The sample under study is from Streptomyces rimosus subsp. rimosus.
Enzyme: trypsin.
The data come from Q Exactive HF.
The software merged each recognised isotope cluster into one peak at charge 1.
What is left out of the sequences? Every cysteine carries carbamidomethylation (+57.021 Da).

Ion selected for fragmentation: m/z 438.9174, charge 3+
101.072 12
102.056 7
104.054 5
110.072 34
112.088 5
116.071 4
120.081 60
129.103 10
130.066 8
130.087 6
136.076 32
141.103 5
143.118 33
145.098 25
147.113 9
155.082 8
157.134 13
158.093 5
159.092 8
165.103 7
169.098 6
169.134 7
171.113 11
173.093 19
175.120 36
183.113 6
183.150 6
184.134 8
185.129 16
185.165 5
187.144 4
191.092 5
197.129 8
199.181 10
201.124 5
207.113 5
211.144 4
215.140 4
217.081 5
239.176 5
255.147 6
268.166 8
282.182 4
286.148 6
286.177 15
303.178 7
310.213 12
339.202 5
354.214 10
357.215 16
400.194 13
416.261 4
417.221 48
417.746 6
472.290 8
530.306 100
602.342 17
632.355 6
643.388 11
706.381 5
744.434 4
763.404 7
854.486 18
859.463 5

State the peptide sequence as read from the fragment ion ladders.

The 3+ precursor ion, m/z 438.9174, has neutral mass 1313.730 Da.

From a start of water plus a proton (19.018), the y ions read from the C-terminal end:
y1 175.120: +156.102 = R
y2 303.178: +128.058 = Q
y3 417.221: +114.043 = N
y4 530.306: +113.085 = L/I
y5 643.388: +113.082 = L/I
y6 744.434: +101.046 = T
y7 859.463: +115.029 = D
Delta mass, final y ion to intact peptide (MH+): 455.27 = residues left unassigned

Reading from the N-terminal end, the b series starts at a proton (1.007):
b2 173.093: +172.086 = a gap that fits A + T (order open)
b3 286.177: +113.084 = L/I
b4 357.215: +71.038 = A

Given the precursor mass, the b ion at 357.215 and the y ion at 859.463 break bonds that are 99.07 apart: V

Sequence with mass gaps: <172.086>LAVDTLLNQR. I and L are not distinguished.

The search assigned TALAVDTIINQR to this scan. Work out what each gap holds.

- TA: calculated 172.085, observed 172.086
The whole peptide comes to 1313.730 Da, against 1313.730 measured.

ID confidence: 99%
Peak labels:
- y1, 175.120
- y2, 303.178
- y3, 417.221
- y4, 530.306
- y5, 643.388
- y6, 744.434
- y7, 859.463
- b2, 173.093
- b3, 286.177
- b4, 357.215
- y1-NH3, 158.093
- y2-NH3, 286.148
- y3-NH3, 400.194
- b2-H2O, 155.082
- b3-H2O, 268.166
- b4-H2O, 339.202
- a2, 145.098
- internal AV-CO, 143.118
- internal AL-CO, 157.134
- internal AV, 171.113
- internal AL, 185.129
- internal TI-CO, 187.144
- internal TI-H2O, 197.129
- internal TI, 215.140
- internal DT, 217.081
- imm. Q, 101.072
- imm. R-NH3, 112.088